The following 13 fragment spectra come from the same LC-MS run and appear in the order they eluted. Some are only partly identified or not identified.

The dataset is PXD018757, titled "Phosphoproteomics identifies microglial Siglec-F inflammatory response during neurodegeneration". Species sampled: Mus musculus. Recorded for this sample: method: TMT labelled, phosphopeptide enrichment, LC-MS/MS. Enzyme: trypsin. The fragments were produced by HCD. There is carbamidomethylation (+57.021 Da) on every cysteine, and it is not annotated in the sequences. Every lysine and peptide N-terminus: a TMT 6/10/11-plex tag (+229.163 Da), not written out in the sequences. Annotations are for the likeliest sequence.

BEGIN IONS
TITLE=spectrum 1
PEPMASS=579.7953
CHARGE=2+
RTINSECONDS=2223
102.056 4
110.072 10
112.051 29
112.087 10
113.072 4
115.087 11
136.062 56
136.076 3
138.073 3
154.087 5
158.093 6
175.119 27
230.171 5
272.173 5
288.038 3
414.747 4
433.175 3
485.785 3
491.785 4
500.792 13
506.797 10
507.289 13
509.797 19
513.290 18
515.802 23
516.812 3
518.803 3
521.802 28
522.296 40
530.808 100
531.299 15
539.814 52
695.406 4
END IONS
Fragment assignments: -
Proposed peptide: unidentified

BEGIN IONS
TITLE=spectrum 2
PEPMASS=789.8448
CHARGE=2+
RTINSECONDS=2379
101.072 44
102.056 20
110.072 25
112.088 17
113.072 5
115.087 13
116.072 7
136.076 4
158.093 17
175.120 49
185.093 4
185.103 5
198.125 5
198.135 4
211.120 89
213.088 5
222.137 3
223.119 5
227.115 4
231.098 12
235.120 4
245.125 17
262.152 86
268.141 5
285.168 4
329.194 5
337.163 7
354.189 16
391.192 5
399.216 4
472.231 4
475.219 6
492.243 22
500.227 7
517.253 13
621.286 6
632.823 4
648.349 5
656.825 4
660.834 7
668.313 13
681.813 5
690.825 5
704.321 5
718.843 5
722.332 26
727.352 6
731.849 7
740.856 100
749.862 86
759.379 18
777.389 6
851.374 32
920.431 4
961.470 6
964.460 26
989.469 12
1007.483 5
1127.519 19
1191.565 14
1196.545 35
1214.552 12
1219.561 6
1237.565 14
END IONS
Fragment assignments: -
Proposed peptide: no peptide assigned

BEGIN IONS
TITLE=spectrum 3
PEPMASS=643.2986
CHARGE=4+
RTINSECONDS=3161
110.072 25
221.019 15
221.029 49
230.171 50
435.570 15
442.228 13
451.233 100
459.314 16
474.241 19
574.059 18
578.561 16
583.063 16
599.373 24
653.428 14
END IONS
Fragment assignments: -
Proposed peptide: not identified

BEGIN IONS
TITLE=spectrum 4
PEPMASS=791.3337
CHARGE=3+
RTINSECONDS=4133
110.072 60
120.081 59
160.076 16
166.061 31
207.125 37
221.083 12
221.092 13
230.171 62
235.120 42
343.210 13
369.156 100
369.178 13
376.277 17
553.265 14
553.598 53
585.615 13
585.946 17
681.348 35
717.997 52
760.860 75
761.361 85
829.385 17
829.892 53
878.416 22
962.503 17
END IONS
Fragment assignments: -
Proposed peptide: no peptide assigned

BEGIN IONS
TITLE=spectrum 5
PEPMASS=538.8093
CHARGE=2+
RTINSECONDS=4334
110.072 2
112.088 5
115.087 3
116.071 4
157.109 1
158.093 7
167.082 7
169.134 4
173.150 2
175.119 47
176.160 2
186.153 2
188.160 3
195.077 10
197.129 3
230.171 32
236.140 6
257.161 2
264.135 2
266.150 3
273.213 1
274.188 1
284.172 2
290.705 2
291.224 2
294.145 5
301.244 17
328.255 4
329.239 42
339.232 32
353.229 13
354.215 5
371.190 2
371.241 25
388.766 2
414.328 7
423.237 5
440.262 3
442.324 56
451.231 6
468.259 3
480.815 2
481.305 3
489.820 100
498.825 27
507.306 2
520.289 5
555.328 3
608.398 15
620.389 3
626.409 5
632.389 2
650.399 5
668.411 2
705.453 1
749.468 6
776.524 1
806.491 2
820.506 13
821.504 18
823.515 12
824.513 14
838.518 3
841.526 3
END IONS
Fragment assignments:
175.119: y1 +R
274.188: y2 +V
371.241: y3 +P
329.239: b1 +V
442.324: b2 +I
157.109: y1-H2O
158.093: y1-NH3
257.161: y2-NH3
353.229: y3-H2O
354.215: y3-NH3
440.262: y4-H3PO4
650.399: y6-H3PO4
608.398: b4-H3PO4
705.453: b5-H3PO4
301.244: a1
414.328: a2
489.820: precursor-H3PO4^2+
169.134: internal PV-CO
197.129: internal PV
112.088: imm R-NH3
230.171: intact tag
Proposed peptide: VIPS(ph)PVR
Certainty: 0.90
PTMs: phosphorylation on S4 | Organism: Mus musculus

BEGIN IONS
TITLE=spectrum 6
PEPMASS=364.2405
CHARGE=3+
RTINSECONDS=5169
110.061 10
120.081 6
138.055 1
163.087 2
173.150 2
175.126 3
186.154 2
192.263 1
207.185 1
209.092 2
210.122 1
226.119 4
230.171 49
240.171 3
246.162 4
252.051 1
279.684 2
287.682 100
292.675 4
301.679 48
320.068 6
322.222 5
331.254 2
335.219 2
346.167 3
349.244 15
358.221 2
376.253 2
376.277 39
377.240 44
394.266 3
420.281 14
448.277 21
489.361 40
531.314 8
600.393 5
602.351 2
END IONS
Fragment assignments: -
Proposed peptide: none found

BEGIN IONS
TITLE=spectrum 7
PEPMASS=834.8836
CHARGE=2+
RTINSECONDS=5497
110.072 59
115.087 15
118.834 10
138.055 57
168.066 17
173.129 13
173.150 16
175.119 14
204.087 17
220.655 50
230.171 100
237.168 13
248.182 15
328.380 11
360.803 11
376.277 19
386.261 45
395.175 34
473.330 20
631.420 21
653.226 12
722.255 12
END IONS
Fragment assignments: -
Proposed peptide: none found

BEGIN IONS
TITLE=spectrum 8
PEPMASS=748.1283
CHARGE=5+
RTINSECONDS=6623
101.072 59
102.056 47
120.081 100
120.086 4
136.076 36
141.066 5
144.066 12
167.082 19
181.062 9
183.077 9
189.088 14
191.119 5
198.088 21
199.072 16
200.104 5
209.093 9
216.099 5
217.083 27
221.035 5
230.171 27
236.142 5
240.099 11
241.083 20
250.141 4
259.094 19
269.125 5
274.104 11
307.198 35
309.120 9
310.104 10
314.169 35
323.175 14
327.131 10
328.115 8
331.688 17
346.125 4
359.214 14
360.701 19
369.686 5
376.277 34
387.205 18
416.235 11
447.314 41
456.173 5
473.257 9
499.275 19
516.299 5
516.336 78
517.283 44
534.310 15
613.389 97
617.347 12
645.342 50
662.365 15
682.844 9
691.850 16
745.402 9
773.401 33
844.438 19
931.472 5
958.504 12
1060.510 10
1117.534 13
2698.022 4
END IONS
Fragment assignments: -
Proposed peptide: unidentified

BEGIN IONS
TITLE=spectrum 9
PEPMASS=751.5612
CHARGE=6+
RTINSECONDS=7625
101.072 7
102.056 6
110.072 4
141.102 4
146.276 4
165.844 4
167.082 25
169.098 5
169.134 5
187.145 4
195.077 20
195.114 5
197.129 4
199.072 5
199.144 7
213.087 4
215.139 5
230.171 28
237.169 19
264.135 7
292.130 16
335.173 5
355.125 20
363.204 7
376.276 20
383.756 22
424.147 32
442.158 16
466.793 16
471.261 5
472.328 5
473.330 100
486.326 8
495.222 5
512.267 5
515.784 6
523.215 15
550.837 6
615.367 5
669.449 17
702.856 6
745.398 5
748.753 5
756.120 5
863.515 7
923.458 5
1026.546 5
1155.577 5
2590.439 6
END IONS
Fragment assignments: -
Proposed peptide: unknown

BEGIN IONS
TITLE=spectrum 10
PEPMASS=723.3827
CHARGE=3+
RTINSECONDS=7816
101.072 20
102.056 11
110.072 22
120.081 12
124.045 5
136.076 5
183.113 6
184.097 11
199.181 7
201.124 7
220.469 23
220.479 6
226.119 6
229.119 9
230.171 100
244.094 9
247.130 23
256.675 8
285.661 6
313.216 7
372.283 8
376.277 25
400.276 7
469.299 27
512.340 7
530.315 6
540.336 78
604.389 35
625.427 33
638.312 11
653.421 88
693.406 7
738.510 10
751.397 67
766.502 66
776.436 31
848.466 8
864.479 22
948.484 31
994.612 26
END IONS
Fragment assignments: -
Proposed peptide: no confident match

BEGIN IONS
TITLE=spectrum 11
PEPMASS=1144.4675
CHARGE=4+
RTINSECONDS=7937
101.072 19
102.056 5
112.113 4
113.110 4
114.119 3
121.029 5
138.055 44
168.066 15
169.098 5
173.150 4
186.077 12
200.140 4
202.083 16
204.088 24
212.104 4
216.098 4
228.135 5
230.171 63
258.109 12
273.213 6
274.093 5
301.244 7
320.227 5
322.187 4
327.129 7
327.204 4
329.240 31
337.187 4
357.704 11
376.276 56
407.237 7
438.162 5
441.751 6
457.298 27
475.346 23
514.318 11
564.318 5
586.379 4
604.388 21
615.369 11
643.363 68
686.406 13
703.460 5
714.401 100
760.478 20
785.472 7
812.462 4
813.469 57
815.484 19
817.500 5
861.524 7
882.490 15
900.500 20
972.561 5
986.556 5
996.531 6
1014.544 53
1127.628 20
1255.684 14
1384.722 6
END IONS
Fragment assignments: -
Proposed peptide: none found

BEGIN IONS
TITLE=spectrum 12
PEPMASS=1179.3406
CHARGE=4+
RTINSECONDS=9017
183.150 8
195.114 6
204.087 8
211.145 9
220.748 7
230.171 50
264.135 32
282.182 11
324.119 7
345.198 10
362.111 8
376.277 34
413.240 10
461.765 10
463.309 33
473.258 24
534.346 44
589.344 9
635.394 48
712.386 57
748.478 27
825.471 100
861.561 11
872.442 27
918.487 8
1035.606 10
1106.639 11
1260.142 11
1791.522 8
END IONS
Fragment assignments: -
Proposed peptide: none found

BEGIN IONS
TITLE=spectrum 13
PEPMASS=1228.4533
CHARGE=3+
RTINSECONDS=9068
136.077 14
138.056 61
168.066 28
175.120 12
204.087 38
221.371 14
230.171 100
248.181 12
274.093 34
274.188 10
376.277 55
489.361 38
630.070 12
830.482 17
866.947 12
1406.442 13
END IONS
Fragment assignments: -
Proposed peptide: no confident match